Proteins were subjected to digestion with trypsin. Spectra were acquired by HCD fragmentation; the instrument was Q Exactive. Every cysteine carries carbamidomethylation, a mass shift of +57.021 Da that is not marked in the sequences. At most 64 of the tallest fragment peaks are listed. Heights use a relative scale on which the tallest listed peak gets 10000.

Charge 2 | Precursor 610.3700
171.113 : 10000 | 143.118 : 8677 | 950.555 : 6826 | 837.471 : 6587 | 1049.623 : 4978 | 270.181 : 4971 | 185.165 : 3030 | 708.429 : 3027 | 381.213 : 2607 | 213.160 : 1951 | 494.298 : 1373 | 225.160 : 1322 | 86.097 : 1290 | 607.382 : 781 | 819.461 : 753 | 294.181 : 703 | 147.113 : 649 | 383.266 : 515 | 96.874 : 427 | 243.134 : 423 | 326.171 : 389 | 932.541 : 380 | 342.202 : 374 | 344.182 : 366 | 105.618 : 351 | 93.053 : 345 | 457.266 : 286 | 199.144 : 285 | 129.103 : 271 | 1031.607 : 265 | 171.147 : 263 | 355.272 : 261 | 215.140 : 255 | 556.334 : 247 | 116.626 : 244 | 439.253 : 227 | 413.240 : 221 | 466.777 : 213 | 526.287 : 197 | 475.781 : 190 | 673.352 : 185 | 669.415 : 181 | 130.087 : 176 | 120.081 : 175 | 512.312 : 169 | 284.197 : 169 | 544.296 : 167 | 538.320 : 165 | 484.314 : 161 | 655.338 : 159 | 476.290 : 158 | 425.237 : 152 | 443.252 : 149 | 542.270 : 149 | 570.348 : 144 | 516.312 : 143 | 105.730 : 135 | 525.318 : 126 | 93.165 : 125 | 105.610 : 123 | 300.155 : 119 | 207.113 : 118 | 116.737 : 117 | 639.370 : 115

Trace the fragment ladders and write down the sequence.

The precursor appears at m/z 610.3700 with charge 2+; its neutral mass is 1218.725 Da.

y series, C-terminal residue first, counted from water plus a proton (19.018):
y1 147.113: +128.095 = K
y2 294.181: +147.068 = F
y3 381.213: +87.032 = S
y4 494.298: +113.085 = L/I
y5 607.382: +113.084 = L/I
y6 708.429: +101.047 = T
y7 837.471: +129.042 = E
y8 950.555: +113.084 = L/I
y9 1049.623: +99.068 = V
Between the last y ion and the whole peptide (MH+): 170.11 = perhaps A + V, or G + L/I (order unknown)

b series (read from the N-terminus; start 1.007, a proton):
b2 171.113: +170.106 = perhaps A + V, or G + L/I (order unknown)
b3 270.181: +99.068 = V
b4 383.266: +113.085 = L/I
b5 512.312: +129.046 = E

These steps get as far as <170.106>VLETLLSFK, leaving the gaps open. L stands for leucine or isoleucine, which have the same mass.

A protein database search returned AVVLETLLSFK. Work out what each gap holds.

AV accounts for the 170.106 gap (calc. 170.106).
Peptide mass: 1218.722 Da (calculated).

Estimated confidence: 99%
Identified fragments: 86.097 imm(L/I), 120.081 imm(F), 129.103 y1-H2O, 130.087 y1-NH3, 143.118 a2, 147.113 y1, 171.113 b2, 185.165 internal-VL-CO, 199.144 internal-VV, 213.160 internal-VL, 215.140 internal-TL, 243.134 internal-LE, 270.181 b3, 294.181 y2, 326.171 internal-LET-H2O, 342.202 internal-VLE, 344.182 internal-LET, 355.272 a4, 381.213 y3, 383.266 b4, 443.252 internal-VLET, 457.266 internal-LETL, 466.777 y8-H2O++, 475.781 y8++, 476.290 y4-H2O, 484.314 a5, 494.298 y4, 512.312 b5, 516.312 y9-H2O++, 525.318 y9++, 607.382 y5, 708.429 y6, 819.461 y7-H2O, 837.471 y7, 932.541 y8-H2O, 950.555 y8, 1031.607 y9-H2O, 1049.623 y9